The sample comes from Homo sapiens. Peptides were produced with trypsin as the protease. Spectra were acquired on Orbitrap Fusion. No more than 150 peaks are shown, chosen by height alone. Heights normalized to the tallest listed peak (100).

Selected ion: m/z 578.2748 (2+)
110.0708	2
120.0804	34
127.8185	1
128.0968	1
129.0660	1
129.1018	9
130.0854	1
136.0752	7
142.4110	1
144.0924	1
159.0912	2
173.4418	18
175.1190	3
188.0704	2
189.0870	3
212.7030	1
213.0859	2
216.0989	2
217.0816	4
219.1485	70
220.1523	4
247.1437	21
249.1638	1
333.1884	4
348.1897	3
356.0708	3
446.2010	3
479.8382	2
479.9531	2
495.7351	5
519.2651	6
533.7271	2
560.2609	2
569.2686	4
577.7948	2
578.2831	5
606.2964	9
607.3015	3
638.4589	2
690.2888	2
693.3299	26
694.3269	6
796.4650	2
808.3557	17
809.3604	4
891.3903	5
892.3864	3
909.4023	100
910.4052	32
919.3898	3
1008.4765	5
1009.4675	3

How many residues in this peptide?
Peptide length = 10 residues.

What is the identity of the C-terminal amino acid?
Arginine, i.e. R.

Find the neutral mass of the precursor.
From (m/z − 1.00728) × 2 we get 1154.535 Da.

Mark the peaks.
imm F 120.0804
imm W 159.0912
y1 175.1190
int(TD-CO) 189.0870
int(TD) 217.0816
a2 219.1485
a2 isotope 220.1523
b2 247.1437
y3 333.1884
b3 348.1897
y8-H2O++ 446.2010
y9-H2O++ 495.7351
y4 519.2651
p-H2O++ 569.2686
y5 606.2964
y5 isotope 607.3015
y6 693.3299
y6 isotope 694.3269
y7 808.3557
y7 isotope 809.3604
y8-H2O 891.3903
y8-H2O isotope 892.3864
y8 909.4023
y8 isotope 910.4052
y9 1008.4765

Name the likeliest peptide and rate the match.
#1 FVTDSSWSAR [confident, 99%]